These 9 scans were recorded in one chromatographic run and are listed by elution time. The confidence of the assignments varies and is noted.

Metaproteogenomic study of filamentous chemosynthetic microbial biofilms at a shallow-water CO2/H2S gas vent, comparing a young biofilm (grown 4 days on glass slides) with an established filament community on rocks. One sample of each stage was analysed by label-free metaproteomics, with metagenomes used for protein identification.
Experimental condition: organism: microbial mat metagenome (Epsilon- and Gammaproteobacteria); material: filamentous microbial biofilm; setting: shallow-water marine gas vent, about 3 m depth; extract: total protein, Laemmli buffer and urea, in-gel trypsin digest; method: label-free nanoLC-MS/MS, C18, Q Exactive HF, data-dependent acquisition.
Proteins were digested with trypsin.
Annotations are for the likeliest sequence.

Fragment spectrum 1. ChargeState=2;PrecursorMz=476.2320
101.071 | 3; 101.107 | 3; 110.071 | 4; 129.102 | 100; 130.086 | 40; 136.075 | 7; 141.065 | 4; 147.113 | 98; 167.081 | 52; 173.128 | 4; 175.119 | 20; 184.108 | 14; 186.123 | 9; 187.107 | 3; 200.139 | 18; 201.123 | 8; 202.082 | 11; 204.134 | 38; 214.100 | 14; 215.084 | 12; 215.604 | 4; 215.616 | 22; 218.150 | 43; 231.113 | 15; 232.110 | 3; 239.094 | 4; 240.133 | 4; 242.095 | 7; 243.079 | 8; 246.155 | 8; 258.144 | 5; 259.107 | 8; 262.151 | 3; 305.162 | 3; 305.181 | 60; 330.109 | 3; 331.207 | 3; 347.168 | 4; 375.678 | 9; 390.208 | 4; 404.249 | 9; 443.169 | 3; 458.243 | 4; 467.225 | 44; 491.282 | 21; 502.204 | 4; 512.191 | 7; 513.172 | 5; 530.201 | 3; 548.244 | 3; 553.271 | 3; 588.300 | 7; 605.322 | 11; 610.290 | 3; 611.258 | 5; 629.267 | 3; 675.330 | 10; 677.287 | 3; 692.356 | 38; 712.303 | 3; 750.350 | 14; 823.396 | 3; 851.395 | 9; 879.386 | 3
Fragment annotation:
m/z 147.11: y1
m/z 204.13: y2
m/z 305.18: y3
m/z 404.25: y4
m/z 491.28: y5
m/z 605.32: y6
m/z 692.36: y7
m/z 823.40: y8
m/z 129.10: y1-H2O
m/z 130.09: y1-NH3
m/z 186.12: y2-H2O
m/z 187.11: y2-NH3
m/z 588.30: y6-NH3
m/z 675.33: y7-NH3
m/z 242.10: b2-H2O
m/z 243.08: b2-NH3
m/z 330.11: b3-NH3
m/z 443.17: b4-H2O
m/z 530.20: b5-H2O
m/z 629.27: b6-H2O
m/z 101.07: a1
m/z 232.11: a2
m/z 467.23: precursor-H2O++
m/z 173.13: internal VT-CO
m/z 201.12: internal VT
m/z 202.08: internal SN
m/z 240.13: internal VTG-H2O
m/z 258.14: internal VTG
m/z 101.11: Imm-K
Candidates, best first:
- QMSNSVTGK	confident, 99%

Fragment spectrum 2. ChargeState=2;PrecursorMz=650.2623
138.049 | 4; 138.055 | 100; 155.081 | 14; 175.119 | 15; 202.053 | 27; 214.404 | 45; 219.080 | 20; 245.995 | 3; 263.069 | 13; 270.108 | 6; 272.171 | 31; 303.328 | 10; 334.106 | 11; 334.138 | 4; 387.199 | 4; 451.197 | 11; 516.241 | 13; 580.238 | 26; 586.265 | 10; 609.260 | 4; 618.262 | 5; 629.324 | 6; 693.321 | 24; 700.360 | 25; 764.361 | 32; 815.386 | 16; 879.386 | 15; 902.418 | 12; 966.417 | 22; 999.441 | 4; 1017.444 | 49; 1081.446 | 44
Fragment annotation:
m/z 175.12: y1
m/z 451.20: y3
m/z 580.24: y4
m/z 693.32: y5
m/z 764.36: y6
m/z 879.39: y7
m/z 966.42: y8
m/z 1081.45: y9
m/z 219.08: b2
m/z 334.11: b3
m/z 387.20: y3-CH4SO
m/z 516.24: y4-CH4SO
m/z 629.32: y5-CH4SO
m/z 700.36: y6-CH4SO
m/z 815.39: y7-CH4SO
m/z 902.42: y8-CH4SO
m/z 1017.44: y9-CH4SO
m/z 155.08: b2-CH4SO
m/z 270.11: b3-CH4SO
m/z 618.26: precursor-CH4SO++
Candidates, best first:
- AM[Oxidation]DSDAIEM[Oxidation]ER	confident, 99%

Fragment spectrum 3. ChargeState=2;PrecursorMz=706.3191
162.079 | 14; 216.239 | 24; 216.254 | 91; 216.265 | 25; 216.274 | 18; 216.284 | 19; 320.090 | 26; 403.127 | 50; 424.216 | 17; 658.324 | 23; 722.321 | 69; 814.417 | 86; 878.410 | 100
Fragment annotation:
m/z 722.32: y7
m/z 878.41: y9
m/z 320.09: b3
m/z 658.32: y7-CH4SO
m/z 814.42: y9-CH4SO
m/z 403.13: b4-H2O
Candidates, best first:
- DGM[Oxidation]TIGVGAGQM[Oxidation]SR	tentative, 60%
- other	tentative, 40%

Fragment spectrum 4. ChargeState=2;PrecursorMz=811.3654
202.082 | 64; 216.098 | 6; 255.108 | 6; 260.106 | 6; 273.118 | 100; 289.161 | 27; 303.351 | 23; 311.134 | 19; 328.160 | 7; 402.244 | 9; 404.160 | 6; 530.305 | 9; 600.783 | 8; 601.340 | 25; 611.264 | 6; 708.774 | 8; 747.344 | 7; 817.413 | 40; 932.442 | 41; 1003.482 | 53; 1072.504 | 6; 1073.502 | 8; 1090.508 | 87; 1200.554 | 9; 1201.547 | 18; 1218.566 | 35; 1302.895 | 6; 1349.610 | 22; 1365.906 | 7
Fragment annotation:
m/z 289.16: y2
m/z 402.24: y3
m/z 530.31: y4
m/z 601.34: y5
m/z 817.41: y7
m/z 932.44: y8
m/z 1003.48: y9
m/z 1090.51: y10
m/z 1218.57: y11
m/z 1349.61: y12
m/z 202.08: b2
m/z 273.12: b3
m/z 404.16: b4
m/z 1072.50: y10-H2O
m/z 1200.55: y11-H2O
m/z 1201.55: y11-NH3
m/z 600.78: y11-H2O++
m/z 255.11: b3-H2O
m/z 216.10: internal QS
m/z 260.11: internal MQ
m/z 1073.50: y10-H2O iso1
Candidates, best first:
- SNAMQSADSEAQINR	confident, 99%

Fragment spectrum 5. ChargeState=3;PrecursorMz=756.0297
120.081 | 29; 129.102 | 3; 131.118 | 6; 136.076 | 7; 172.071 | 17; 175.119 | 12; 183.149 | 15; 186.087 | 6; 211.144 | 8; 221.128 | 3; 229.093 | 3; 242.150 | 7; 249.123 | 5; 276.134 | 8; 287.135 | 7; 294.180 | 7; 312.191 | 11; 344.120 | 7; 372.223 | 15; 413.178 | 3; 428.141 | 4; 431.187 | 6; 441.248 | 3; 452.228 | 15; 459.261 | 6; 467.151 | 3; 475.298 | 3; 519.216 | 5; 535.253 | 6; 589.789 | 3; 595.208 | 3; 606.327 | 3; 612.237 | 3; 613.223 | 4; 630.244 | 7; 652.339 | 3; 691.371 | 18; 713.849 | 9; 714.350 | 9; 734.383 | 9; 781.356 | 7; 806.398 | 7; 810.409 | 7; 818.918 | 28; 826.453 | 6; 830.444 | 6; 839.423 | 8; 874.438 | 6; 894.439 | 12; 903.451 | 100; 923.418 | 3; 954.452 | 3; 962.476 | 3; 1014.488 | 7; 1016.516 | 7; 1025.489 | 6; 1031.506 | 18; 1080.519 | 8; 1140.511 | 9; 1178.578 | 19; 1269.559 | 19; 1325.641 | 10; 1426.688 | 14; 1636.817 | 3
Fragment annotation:
m/z 175.12: y1
m/z 475.30: y4
m/z 691.37: y6
m/z 806.40: y7
m/z 903.45: y8
m/z 452.23: y8++
m/z 1031.51: y9
m/z 1178.58: y10
m/z 589.79: y10++
m/z 1325.64: y11
m/z 1426.69: y12
m/z 713.85: y12++
m/z 1636.82: y14
m/z 818.92: y14++
m/z 172.07: b2
m/z 229.09: b3
m/z 344.12: b4
m/z 630.24: b7
m/z 1014.49: y9-NH3
m/z 810.41: y14-NH3++
m/z 874.44: y15-NH3++
m/z 428.14: b5-NH3
m/z 612.24: b7-H2O
m/z 613.22: b7-NH3
m/z 923.42: b10-H2O
m/z 183.15: internal PI-CO
m/z 186.09: internal GQ
m/z 211.14: internal PI
m/z 221.13: internal TF-CO
m/z 249.12: internal TF
m/z 276.13: internal FQ
m/z 287.14: internal TGQ
m/z 294.18: internal PIT-H2O
m/z 312.19: internal PIT
m/z 459.26: internal PITF
m/z 606.33: internal PITFF
m/z 734.38: internal PITFFQ
m/z 120.08: Imm-F
m/z 714.35: y12++ iso1
Candidates, best first:
- NGGDTGQPITFFQPDSETAKR	confident, 99%

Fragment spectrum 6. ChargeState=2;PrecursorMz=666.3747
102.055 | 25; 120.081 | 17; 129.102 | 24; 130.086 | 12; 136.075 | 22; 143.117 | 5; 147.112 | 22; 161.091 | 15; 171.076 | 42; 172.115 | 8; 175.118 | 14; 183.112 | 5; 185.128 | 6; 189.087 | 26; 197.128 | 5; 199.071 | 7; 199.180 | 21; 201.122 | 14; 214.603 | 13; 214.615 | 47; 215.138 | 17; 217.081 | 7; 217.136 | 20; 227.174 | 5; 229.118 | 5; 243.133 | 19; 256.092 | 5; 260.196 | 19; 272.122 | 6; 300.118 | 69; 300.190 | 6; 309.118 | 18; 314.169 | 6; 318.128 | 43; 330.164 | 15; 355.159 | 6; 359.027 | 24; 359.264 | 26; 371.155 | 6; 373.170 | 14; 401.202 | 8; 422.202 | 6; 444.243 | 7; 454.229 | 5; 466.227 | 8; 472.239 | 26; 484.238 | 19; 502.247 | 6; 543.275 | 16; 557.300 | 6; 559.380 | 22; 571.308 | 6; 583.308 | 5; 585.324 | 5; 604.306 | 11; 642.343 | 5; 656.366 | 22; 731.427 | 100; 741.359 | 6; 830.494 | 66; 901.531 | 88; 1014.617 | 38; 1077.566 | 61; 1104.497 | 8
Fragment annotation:
m/z 147.11: y1
m/z 260.20: y2
m/z 359.26: y3
m/z 559.38: y5
m/z 731.43: y7
m/z 830.49: y8
m/z 901.53: y9
m/z 1014.62: y10
m/z 189.09: b2
m/z 318.13: b3
m/z 502.25: b5
m/z 129.10: y1-H2O
m/z 130.09: y1-NH3
m/z 171.08: b2-H2O
m/z 300.12: b3-H2O
m/z 484.24: b5-H2O
m/z 583.31: b6-H2O
m/z 161.09: a2
m/z 183.11: internal TV-H2O
m/z 185.13: internal LA
m/z 199.07: internal SE-H2O
m/z 201.12: internal TV
m/z 215.14: internal EL-CO
m/z 217.08: internal SE
m/z 243.13: internal EL
m/z 272.12: internal VGD
m/z 300.19: internal TVV
m/z 314.17: internal ELA
m/z 330.16: internal SEL
m/z 373.17: internal VGDT
m/z 401.20: internal SELA
m/z 102.06: Imm-E
Candidates, best first:
- TSELAVGDTVVIK	confident, 99%

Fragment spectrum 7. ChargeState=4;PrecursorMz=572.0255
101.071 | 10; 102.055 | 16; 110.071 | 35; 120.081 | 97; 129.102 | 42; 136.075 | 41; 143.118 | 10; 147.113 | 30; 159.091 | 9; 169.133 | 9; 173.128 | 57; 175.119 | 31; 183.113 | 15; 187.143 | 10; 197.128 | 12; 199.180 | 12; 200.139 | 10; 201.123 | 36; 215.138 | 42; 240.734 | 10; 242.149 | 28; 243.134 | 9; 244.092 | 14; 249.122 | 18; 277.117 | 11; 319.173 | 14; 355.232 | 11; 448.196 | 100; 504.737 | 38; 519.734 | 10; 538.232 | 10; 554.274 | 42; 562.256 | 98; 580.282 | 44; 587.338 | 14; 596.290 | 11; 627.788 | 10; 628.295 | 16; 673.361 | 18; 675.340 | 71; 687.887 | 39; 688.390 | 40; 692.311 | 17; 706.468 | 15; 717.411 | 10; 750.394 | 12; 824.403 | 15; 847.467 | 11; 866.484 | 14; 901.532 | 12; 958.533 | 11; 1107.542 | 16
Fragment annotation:
m/z 175.12: y1
m/z 319.17: y3
m/z 562.26: y5
m/z 675.34: y6
m/z 538.23: b4
m/z 448.20: b7++
m/z 504.74: b8++
m/z 1107.54: b9
m/z 554.27: b9++
m/z 627.79: b10++
m/z 692.31: b11++
m/z 102.06: Imm-E
m/z 110.07: Imm-H
Candidates, best first:
- DREHIEDIVM[Oxidation]ENILNESGR	confident, 99%

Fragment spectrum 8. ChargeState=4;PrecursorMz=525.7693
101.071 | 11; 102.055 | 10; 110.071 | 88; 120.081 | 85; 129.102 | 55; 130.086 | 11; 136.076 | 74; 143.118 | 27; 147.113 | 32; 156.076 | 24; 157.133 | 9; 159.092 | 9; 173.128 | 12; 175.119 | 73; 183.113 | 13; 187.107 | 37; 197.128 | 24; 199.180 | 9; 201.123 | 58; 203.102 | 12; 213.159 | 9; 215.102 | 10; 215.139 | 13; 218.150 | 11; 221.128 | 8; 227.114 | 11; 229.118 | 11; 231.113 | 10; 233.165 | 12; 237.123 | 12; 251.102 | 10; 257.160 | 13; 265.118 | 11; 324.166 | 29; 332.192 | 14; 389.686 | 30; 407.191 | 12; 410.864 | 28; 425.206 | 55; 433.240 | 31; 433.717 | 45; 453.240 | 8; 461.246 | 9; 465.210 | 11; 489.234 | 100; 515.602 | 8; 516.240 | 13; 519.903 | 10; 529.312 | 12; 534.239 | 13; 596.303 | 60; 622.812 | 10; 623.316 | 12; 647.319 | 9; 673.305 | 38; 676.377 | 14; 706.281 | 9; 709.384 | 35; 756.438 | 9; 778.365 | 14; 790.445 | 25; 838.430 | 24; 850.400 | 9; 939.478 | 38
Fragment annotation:
m/z 147.11: y1
m/z 218.15: y2
m/z 332.19: y3
m/z 433.24: y4
m/z 596.30: y5
m/z 709.38: y6
m/z 838.43: y7
m/z 939.48: y8
m/z 534.24: b5
m/z 647.32: b6
m/z 324.17: b6++
m/z 778.37: b7
m/z 389.69: b7++
m/z 425.21: b8++
m/z 489.23: b9++
m/z 129.10: y1-H2O
m/z 130.09: y1-NH3
m/z 201.12: y2-NH3
m/z 622.81: b12-H2O++
m/z 197.13: internal IT-H2O
m/z 215.14: internal IT
m/z 237.12: internal YT-CO
m/z 265.12: internal YT
m/z 101.07: Imm-Q
m/z 102.06: Imm-E
m/z 110.07: Imm-H
m/z 136.08: Imm-Y
m/z 623.32: b12-H2O++ iso1
Candidates, best first:
- HSTAHLMAQAITELYTNAK	confident, 99%

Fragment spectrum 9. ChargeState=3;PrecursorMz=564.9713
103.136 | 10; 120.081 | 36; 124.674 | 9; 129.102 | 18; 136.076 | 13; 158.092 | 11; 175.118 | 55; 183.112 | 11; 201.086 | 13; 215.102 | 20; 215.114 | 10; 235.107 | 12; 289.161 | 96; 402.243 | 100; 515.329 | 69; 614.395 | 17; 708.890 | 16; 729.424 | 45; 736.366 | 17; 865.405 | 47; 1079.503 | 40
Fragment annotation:
m/z 175.12: y1
m/z 289.16: y3
m/z 402.24: y4
m/z 515.33: y5
m/z 614.40: y6
m/z 729.42: y7
m/z 736.37: b6
m/z 865.41: b7
m/z 1079.50: b9
m/z 158.09: y1-NH3
m/z 215.11: y2-NH3
m/z 201.09: internal AE
m/z 215.10: internal VD
m/z 136.08: Imm-Y
Candidates, best first:
- KYELMAEVDVLLGGR	confident, 99%